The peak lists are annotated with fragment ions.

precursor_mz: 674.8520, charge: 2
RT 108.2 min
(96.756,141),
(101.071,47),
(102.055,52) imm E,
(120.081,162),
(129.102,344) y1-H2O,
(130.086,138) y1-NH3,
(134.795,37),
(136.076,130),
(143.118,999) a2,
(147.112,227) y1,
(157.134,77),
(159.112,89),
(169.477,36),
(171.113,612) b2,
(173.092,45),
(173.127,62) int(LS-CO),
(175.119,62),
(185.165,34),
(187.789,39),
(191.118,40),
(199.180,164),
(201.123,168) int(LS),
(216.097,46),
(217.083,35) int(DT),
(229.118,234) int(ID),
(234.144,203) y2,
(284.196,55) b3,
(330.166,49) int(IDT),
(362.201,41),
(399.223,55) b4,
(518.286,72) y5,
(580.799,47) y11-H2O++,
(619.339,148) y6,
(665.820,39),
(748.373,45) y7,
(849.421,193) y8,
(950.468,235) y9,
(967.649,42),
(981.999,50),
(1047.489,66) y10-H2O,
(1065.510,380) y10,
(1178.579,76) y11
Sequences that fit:
1) AVIDTTETGNLSK, very strong, 99%
Mods: none
Mass error: +0.9 ppm
Matched intensity: 77%
Protein: Tripeptidyl-peptidase 2 (TRIADDRAFT_61672, B3SBM8)
Position in protein: 271-283
Neutral mass: 1347.689 Da
Residues the ladder does not order: A1-V2, G9-L11

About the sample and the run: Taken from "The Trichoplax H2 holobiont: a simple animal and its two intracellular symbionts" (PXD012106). Organism: Trichoplax sp. H2. Conditions of this sample: material: whole animals. Digest: trypsin. Spectra were recorded on Q Exactive using HCD fragmentation.